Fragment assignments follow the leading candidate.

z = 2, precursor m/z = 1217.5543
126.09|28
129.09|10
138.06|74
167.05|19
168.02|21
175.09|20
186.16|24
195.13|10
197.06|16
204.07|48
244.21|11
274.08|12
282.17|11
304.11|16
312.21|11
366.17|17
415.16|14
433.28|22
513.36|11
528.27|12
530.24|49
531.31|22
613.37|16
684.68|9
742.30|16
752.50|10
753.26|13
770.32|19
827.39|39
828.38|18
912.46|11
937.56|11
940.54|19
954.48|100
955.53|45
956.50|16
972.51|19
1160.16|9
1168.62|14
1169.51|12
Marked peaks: {"y1": 175.09, "y2 or a3": 304.11, "b4-H2O or y3-H2O": 415.16, "y3 or b4": 433.28, "y4-NH3": 513.36, "b5-H2O": 528.27, "y4": 530.24, "y4 M+1": 531.31, "y5-H3PO4": 613.37, "a7": 742.30, "b7-H2O": 752.50, "b7-NH3": 753.26, "b7": 770.32, "b8": 827.39, "b8 M+1": 828.38, "a9": 912.46, "b9": 940.54, "y8-H3PO4": 954.48, "b11 or y10-H3PO4": 1168.62}
Peptide candidates: {"(pyro)-QYGTISHGIVEVDPMLT(ph)PEER": 0.99}
Mods: cyclisation to pyroglutamate on the N-terminus and phosphorylation on T17; Molecular formula: C103H161N26O38PS; Monoisotopic mass: 2433.0923 Da; Precursor error: +0.7 ppm; Bonds covered: 5 of 20; From protein: Amyloid beta precursor like protein 2 (Aplp2, Q06335); Residues: 664-684; Taxon: Mus musculus; Measured neutral mass: 2433.094 Da

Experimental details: The biological material was derived from Mus musculus. These spectra were measured on Orbitrap Fusion Lumos. MS2 resolution: low (0.5 m/z tolerance).